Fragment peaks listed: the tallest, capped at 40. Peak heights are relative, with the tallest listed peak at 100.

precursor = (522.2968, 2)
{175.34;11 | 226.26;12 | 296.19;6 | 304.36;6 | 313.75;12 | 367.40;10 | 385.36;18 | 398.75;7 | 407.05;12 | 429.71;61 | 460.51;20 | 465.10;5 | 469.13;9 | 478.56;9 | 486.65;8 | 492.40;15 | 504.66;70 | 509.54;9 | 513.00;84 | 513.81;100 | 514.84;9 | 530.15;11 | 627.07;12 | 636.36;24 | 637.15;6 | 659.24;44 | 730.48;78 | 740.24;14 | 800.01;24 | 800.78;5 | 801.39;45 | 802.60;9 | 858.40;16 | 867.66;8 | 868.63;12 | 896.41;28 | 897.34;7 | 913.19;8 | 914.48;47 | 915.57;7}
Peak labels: 296.19 = b3-18, 429.71 = y7^2, 486.65 = y8^2, 513.00 = parent-18^2, 530.15 = y4, 627.07 = b6, 659.24 = y5, 730.48 = y6, 740.24 = b7, 858.40 = y7
Peptide candidates:
#1 ANKAELIER: 0.99
Modified residues: none | Molecular formula: C44H78N14O15 | Share of listed intensity explained: 37% | Bond coverage: 7 of 8 | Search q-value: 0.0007 | Protein: DNA-binding protein HU (C8U37_10774, A0A2T5ILK6) | Position in protein: 2-10 | Measured neutral mass: 1042.579 Da

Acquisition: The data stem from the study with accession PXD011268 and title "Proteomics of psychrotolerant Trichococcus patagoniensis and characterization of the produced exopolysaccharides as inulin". Sample: Trichococcus patagoniensis. Experimental condition: strain: DSM 18806T; material: cells; treatment: growth at 30 °C; extract: French press lysate, in-gel tryptic digest; fraction: gel slice d. Proteins were subjected to digestion with trypsin. Acquisition: CID on LTQ Orbitrap. Fragments were measured at unit resolution, so match them within 0.5 m/z.